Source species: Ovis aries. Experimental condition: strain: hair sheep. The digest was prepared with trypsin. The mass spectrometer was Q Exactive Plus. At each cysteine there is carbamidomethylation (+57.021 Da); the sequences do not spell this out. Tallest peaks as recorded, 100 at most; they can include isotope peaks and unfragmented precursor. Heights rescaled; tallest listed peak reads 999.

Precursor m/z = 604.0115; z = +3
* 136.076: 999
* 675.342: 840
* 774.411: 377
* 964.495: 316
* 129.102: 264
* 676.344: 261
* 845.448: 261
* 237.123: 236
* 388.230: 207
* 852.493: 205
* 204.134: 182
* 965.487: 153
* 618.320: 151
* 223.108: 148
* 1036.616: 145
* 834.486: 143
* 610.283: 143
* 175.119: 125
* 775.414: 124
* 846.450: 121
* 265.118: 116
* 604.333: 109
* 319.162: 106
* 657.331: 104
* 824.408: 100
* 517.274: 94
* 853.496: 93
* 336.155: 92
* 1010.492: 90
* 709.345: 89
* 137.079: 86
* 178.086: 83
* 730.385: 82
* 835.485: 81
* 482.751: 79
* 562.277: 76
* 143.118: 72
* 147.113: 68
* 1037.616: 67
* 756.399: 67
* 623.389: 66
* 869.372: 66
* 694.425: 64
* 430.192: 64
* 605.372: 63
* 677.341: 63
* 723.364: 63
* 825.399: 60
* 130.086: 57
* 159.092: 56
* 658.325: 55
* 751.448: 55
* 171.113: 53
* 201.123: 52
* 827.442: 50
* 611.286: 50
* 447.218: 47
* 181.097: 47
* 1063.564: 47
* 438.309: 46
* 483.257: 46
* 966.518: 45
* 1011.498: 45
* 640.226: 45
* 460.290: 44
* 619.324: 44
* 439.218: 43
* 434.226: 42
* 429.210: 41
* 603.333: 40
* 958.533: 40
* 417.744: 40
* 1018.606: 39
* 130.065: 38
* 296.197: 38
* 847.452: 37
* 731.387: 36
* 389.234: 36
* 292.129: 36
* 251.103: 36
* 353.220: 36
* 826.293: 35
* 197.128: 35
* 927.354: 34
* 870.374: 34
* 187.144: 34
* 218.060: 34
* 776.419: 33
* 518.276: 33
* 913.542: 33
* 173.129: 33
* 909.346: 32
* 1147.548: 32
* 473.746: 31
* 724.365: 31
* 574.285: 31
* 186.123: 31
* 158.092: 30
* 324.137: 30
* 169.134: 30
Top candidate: KPVLGQAGTLAVGTEGGVR
Match confidence: 0.99
Other candidates: none in contention
Mass error: +1.0 ppm; Intensity explained: 43%; Bonds covered: 12 of 18; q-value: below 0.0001; Residues whose order the peaks leave open: K1-L4, G5-Q6, G16-V18
What each peak is:
158.092: y1-NH3
175.119: y1
388.230: y4
389.234: y4 isotope
417.744: b9-H2O 2+
438.309: b4
517.274: y5
518.276: y5 isotope
618.320: y6
619.324: y6 isotope
623.389: b6
657.331: y7-H2O
675.342: y7
676.344: y7 isotope
677.341: y7 2nd isotope
694.425: b7
751.448: b8
756.399: y8-H2O
774.411: y8
775.414: y8 isotope
776.419: y8 2nd isotope
827.442: y9-H2O
834.486: b9-H2O
835.485: b9-H2O isotope
845.448: y9
846.450: y9 isotope
847.452: y9 2nd isotope
852.493: b9
853.496: b9 isotope
958.533: y10
1018.606: b11-H2O
1036.616: b11
1037.616: b11 isotope
Likely interfering peptide: TYAVISIVPHGGEKPSR/3 at m/z 604.33, with b2 265.118, b3 336.155, y7 730.385, y9 964.495, y10 1063.564